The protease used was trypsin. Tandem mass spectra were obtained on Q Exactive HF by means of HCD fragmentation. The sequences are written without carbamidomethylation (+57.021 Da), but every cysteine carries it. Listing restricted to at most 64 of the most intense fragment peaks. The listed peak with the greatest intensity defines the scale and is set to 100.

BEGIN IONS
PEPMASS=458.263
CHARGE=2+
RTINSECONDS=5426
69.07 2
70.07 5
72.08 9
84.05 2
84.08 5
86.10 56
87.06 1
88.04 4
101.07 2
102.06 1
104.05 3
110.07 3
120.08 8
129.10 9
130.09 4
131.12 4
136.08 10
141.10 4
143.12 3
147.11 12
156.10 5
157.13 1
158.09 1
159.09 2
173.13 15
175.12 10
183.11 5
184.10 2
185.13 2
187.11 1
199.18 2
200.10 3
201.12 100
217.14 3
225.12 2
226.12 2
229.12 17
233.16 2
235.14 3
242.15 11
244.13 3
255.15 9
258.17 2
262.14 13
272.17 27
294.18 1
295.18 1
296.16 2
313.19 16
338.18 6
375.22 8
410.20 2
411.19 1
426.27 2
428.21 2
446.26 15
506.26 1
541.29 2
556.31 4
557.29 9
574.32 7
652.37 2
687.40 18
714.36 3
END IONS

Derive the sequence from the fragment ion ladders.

The uncharged mass of the precursor at m/z 458.263 (2+) is 914.511 Da.

y series read C-terminus first; origin at water plus a proton (19.018):
y1 147.11: +128.09 = K
y2 262.14: +115.03 = D
y3 375.22: +113.08 = L/I
y4 446.26: +71.04 = A
y5 574.32: +128.06 = Q
y6 687.40: +113.08 = L/I
The whole peptide (MH+) lies 228.12 above the last y ion, matching a gap that may be D + L/I, or E + V (this step gives no order)

b ladder from the N-terminus, baseline proton = 1.007:
b2 229.12: +228.11 = a gap that may be D + L/I, or E + V, or M + P (this step gives no order)
b? 541.29: +312.17 = a gap, not read here
Subtract the last b ion from the whole peptide (MH+, less water): 356.22 = a gap, not read here

What the steps support is [228.11]LQALDK; they leave the rest open. Mass does not tell L from I, so L stands for either.

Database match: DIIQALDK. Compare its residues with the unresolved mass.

The gap of 228.11 is DI, calculated 228.111.
Total: 914.507 Da calculated, 914.511 Da from the precursor.

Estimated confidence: 99%
Ion assignments:
84.05 → Imm-Q-NH3
84.08 → Imm-K-NH3
86.10 → Imm-L/I
88.04 → a1
101.07 → Imm-Q
129.10 → y1-H2O
130.09 → y1-NH3
147.11 → y1
157.13 → AL-CO internal
185.13 → AL internal
200.10 → QA internal
201.12 → a2
229.12 → b2
242.15 → IQ internal
244.13 → y2-H2O
262.14 → y2
313.19 → IQA internal
375.22 → y3
426.27 → IIQA internal
428.21 → QALD internal
446.26 → y4
541.29 → b5
556.31 → y5-H2O
557.29 → y5-NH3
574.32 → y5
687.40 → y6